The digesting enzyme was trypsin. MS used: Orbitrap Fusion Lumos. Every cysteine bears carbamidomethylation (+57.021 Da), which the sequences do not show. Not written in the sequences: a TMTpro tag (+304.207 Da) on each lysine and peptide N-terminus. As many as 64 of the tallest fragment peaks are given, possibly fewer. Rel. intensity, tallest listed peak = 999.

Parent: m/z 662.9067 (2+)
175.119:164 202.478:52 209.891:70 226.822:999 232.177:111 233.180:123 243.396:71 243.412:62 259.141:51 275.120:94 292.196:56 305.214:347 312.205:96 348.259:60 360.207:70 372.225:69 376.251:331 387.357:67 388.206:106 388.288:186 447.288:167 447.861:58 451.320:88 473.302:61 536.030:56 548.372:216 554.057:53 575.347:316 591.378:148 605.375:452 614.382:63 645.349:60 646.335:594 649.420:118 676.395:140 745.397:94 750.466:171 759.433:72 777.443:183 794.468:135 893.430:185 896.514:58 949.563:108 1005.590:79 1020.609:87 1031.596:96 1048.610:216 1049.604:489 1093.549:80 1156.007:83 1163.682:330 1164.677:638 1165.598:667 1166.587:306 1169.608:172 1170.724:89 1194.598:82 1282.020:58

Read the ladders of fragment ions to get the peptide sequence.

The precursor ion (m/z 662.9067, charge 2+) has a neutral mass of 1323.799 Da.

In the y series, reading runs from the C-terminus and begins at water plus a proton (19.018):
y2 548.372: +529.354 = perhaps K(+304.21) + P (order unknown)
y3 649.420: +101.048 = T
y4 750.466: +101.046 = T
y6 949.563: +199.097 = perhaps A + Q (order unknown)
Step from the final y ion to the whole peptide (MH+): 375.24 = A with the terminal +304.21

b series from the N-terminal end, starting value H+ (1.007):
b1 376.251: +375.244 = A with the terminal +304.21
b2 447.288: +71.037 = A
b3 575.347: +128.059 = Q
b4 676.395: +101.048 = T
b5 777.443: +101.048 = T
Last b ion to whole peptide (MH+, less water): 529.35 = perhaps K(+304.21) + P (order unknown)

Sequence with mass gaps: AAQTT[529.354 Da].

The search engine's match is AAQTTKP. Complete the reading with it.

- K[TMTpro]P: calculated 529.355, observed 529.354
Peptide mass: 1323.801 Da (calculated).

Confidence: 99%
Assigned peaks: cleaved tag at 305.214 | a(1) at 348.259 | b(1) at 376.251 | b(2) at 447.288 | y(2) at 548.372 | b(3) at 575.347 | b(6) 2+ at 605.375 | y(3) at 649.420 | b(4) at 676.395 | y(4) at 750.466 | b(5)-H2O at 759.433 | b(5) at 777.443 | y(6) at 949.563